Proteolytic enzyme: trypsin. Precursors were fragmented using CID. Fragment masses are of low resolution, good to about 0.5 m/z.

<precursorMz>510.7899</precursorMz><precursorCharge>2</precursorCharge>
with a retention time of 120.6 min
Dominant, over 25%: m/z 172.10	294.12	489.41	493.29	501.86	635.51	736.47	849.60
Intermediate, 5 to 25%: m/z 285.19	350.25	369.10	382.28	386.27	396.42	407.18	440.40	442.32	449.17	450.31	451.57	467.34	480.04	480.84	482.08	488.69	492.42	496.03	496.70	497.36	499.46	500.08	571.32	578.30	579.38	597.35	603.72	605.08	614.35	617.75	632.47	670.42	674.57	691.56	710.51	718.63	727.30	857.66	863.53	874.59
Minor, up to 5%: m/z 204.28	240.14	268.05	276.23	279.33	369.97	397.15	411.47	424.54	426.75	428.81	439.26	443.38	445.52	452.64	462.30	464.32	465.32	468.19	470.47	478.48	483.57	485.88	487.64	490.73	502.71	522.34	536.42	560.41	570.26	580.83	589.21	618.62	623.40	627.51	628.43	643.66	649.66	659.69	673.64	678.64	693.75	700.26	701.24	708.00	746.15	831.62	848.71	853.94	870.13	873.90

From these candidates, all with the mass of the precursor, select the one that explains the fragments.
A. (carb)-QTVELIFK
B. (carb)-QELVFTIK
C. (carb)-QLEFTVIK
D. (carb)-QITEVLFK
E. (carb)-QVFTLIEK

Option D. Matched b and y ions by option: 8 for A, 3 for B, 6 for C, 12 for D and 7 for E.

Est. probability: 85%
Annotation:
ion	m/z
y2	294.12
y3	407.18
y5	635.51
y6	736.47
y7	849.60
b1	172.10
b2	285.19
b3	386.27
b5	614.35
b6	727.30
b7	874.59
b4-H2O	497.36
b5-NH3	597.35
b6-NH3	710.51
b3-NH3 or y6²⁺	369.10
precursor-H2O²⁺	501.86